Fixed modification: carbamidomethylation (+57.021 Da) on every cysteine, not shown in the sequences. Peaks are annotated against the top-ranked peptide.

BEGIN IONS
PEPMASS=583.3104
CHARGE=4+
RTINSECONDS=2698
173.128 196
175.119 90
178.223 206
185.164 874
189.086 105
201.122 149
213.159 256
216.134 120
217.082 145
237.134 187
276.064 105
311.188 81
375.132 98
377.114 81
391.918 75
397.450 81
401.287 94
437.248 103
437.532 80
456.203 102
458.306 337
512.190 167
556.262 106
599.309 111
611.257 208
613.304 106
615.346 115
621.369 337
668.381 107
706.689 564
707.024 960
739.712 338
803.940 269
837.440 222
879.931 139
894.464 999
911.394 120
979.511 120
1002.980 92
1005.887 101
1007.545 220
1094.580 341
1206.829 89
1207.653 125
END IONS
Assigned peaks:
175.119 → y1
401.287 → y3
458.306 → y4
621.369 → y5
311.188 → y5(2+)
837.440 → y7
894.464 → y8
1007.545 → y9
1094.580 → y10
1207.653 → y11
668.381 → y12(2+)
803.940 → y15(2+)
979.511 → y18(2+)
706.689 → y19(3+)
739.712 → y20(3+)
213.159 → b2
185.164 → a2
173.128 → int LS-CO
189.086 → int DT-CO
201.122 → int LS
217.082 → int DT
237.134 → int VH
276.064 → int CD
375.132 → int VCD
512.190 → int CDVH
707.024 → y19(3+) 13C
Plausible peptides:
- IVCDVHVGDKLSIGDTYGLIR - very high, 99%
Modifications: only the fixed ones | Molecular formula: C102H168N28O32S | Theoretical neutral mass: 2329.2100 Da | Matched intensity: 79% | Cleavages seen: 14 of 20 | Protein: Phosphatidylserine decarboxylase proenzyme (psd, A0QQS6) | Protein's organism: Mycolicibacterium smegmatis | Residues the ladder does not order: D4-H6, V7-D9, D15-T16

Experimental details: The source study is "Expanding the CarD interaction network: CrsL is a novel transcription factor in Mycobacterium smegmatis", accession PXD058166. The biological material was derived from Mycolicibacterium smegmatis. FLAG pull-downs were used to find interaction partners of the essential transcription factor CarD and of ApeB in Mycobacterium smegmatis. Eluates from CarD-FLAG, ApeB-FLAG and untagged wild-type strains were analysed at exponential and stationary growth phase, one run each. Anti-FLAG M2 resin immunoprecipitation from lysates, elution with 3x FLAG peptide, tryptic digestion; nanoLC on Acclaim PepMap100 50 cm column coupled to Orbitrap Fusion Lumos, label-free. Experimental condition: material: cells; genotype: ApeB-FLAG; treatment: anhydrotetracycline induction; dose: 10 ng/mL anhydrotetracycline; time: stationary phase (24 h); medium: Middlebrook 7H9 with 0.2% glycerol and 0.05% Tween 80; extract: anti-FLAG immunoprecipitation eluate. Proteolysis was carried out with trypsin. Precursors were fragmented using HCD; instrument: Orbitrap Fusion Lumos.